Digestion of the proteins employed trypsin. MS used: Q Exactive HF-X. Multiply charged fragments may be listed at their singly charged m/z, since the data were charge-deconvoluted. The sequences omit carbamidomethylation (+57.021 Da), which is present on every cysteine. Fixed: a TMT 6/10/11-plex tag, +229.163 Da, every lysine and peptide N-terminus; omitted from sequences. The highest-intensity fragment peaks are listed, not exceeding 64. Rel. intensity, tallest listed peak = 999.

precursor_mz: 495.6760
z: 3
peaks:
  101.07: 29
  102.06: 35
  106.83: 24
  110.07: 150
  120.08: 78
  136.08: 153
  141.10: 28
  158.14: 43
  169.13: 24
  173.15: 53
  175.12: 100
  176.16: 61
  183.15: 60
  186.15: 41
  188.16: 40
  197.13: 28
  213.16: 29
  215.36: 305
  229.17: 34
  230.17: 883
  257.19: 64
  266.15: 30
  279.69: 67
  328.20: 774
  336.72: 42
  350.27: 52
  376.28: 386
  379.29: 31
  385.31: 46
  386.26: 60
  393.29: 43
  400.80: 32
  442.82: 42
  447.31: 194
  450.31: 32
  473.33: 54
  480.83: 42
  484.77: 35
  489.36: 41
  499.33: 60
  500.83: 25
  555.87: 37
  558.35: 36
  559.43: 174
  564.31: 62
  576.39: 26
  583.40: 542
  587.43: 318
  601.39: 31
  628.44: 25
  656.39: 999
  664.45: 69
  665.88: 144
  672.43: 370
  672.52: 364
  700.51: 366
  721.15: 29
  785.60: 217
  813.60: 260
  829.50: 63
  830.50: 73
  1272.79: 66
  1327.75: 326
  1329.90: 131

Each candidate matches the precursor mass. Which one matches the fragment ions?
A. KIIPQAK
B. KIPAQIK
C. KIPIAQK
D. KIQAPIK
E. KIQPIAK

A

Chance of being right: 0.95
Annotation:
ion	m/z
immonium Q	101.07
tag ion	230.17
y(4)++	336.72
y(1)	376.28
y(2)	447.31
y(3)-NH3	558.35
a(1)	559.43
b(1)	587.43
y(4)	672.43
a(2)	672.52
b(2)	700.51
a(3)	785.60
b(3)	813.60